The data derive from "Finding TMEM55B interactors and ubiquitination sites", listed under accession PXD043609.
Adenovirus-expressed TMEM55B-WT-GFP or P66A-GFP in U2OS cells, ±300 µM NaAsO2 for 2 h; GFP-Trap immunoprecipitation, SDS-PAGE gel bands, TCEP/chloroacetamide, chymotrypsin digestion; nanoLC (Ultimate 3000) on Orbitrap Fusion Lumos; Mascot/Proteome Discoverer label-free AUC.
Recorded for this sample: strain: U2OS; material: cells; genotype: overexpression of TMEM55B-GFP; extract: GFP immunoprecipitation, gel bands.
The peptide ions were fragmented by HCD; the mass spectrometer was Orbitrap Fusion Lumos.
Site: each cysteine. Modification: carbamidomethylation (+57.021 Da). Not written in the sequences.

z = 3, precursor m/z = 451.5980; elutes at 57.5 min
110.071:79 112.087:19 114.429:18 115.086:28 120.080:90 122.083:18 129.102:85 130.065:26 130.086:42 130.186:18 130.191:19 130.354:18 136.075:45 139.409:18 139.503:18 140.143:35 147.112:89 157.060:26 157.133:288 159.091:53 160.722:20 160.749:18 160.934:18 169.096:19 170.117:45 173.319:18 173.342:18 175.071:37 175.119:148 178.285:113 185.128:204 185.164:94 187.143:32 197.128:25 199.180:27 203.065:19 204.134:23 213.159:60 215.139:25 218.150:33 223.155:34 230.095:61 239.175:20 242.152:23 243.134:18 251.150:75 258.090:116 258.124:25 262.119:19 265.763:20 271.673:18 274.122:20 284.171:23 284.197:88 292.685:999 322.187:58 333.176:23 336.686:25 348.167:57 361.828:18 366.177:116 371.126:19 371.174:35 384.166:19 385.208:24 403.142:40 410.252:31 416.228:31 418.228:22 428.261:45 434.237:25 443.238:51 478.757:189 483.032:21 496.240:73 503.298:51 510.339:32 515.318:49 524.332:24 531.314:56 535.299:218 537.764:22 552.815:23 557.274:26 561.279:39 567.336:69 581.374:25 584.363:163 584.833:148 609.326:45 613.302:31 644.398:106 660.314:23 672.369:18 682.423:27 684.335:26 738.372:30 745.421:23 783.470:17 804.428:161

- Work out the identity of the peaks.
  175.119 is y1, 584.363 is y5, 292.685 is y5²⁺, 443.238 is y7²⁺, 478.757 is y8²⁺, 535.299 is y9²⁺, 584.833 is y10²⁺, 185.128 is b2, 284.197 is b3, 567.336 is y5-NH3, 284.171 is y5-NH3²⁺, 434.237 is y7-H2O²⁺, 157.133 is a2, 185.164 is internal-LV-CO, 213.159 is internal-LV, 258.124 is internal-AW, 410.252 is internal-PGVR, 112.087 is imm R-NH3, 159.091 is imm W

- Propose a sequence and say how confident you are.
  {"ALVLAWDPGVRR": "almost certain, 99%"}

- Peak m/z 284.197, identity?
  The annotation at m/z 284.197 is b3, which stands for the first 3 residues (ALV), charge 1+.

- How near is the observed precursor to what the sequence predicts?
  We calculate m/z 451.5981, so the error is -0.2 ppm.

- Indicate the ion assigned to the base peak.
  m/z 292.685: y5²⁺, the last 5 residues (PGVRR), charge 2+.

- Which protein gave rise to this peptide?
  Rho GTPase-activating protein SYDE1 (SYDE1, Q6ZW31), residues 331 to 342.